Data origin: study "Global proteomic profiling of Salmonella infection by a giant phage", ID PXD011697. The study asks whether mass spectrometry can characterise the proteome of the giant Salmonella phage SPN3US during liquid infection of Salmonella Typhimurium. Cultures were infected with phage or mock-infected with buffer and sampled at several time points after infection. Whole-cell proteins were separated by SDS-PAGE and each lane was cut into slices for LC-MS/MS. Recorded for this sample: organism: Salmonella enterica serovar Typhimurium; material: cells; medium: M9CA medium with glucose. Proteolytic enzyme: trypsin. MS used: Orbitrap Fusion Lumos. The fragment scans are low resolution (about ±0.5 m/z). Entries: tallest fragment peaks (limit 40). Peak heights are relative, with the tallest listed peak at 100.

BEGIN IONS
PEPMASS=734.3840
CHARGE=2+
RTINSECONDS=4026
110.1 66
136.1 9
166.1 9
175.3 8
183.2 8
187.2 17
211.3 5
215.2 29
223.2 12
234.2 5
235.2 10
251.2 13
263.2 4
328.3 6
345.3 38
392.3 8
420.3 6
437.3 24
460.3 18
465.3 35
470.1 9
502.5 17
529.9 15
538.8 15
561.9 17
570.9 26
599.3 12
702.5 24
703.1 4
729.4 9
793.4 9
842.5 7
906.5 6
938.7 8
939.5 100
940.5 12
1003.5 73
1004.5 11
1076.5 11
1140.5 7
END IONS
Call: TLIHPIAM(ox)DDGLR
ID confidence: 99%
Precursor error: -1.2 ppm
Peak assignments: 1003.5 -> y9, 110.1 -> Imm-H, 345.3 -> y3, 465.3 -> b4, 215.2 -> b2, 570.9 -> y10^2+, 437.3 -> a4, 460.3 -> y4, 187.2 -> a2, 561.9 -> y10-18^2+, 502.5 -> y9^2+, 1004.5 -> y9 isotope, 793.4 -> y7, 175.3 -> y1, 1140.5 -> y10, 906.5 -> y8